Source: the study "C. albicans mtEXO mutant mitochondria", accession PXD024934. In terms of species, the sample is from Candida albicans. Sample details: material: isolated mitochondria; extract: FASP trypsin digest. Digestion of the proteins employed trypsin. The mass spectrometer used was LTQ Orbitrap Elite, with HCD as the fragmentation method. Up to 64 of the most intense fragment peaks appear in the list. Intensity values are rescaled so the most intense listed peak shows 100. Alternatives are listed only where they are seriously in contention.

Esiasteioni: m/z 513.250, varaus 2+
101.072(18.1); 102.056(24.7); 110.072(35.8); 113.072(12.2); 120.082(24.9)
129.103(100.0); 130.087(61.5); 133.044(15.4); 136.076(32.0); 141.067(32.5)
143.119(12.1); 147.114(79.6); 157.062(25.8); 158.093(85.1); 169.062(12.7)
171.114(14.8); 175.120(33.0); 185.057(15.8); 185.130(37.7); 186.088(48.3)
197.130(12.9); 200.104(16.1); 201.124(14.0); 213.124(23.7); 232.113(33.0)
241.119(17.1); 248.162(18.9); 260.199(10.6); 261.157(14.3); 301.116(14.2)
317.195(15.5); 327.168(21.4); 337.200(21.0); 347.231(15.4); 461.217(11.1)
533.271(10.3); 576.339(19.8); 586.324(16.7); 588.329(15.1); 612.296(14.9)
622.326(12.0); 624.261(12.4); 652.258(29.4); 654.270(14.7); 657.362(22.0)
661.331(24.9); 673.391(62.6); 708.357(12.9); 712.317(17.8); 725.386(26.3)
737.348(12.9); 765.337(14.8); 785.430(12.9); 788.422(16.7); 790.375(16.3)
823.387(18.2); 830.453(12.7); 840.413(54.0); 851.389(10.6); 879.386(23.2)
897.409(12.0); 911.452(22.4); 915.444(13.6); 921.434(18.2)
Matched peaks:
147.114 → y1 +K
261.157 → y2 +N
612.296 → y5 +SE(na)L
725.386 → y6 +L
840.413 → y7 +D
911.452 → y8 +A
186.088 → b2 +NA
301.116 → b3 +D
652.258 → b6 +LSE(na)
765.337 → b7 +L
879.386 → b8 +N
129.103 → y1-H2O
130.087 → y1-NH3
708.357 → y6-NH3
823.387 → y7-NH3
169.062 → b2-NH3
158.093 → a2
624.261 → a6
737.348 → a7
851.389 → a8
Best match: NADLSELNK with a sodium ion in place of a proton (+21.982 Da); the site is not settled, 90%
From protein: Uncharacterized protein (CAALFM_C204170CA, A0A1D8PH39) | Species: Candida albicans | Measured neutral mass: 1024.485 Da